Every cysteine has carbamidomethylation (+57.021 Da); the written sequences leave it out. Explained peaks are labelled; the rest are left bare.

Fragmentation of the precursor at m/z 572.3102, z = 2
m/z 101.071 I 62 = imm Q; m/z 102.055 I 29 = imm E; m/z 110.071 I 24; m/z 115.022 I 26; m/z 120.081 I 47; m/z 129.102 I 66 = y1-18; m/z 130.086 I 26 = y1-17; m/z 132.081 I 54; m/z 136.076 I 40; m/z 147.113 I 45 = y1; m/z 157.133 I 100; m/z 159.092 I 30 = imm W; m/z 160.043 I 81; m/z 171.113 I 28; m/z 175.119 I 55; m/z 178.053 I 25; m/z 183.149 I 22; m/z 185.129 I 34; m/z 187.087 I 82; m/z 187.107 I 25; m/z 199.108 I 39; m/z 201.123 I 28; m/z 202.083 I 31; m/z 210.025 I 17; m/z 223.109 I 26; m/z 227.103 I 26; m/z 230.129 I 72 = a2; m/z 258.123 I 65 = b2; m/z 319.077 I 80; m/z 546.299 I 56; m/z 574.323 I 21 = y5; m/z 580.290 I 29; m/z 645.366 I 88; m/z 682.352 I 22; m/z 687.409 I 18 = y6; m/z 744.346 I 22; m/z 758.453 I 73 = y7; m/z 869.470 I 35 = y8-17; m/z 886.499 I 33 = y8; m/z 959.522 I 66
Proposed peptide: AWQAIQEGLK (confident)
Modified residues: none | Chemical formula: C52H82N14O15 | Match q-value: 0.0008 | Measured neutral mass: 1142.606 Da

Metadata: Protease for the digest: trypsin. Source instrument: Orbitrap Fusion. Fragments with a clear isotope pattern were recalculated as singly charged ions.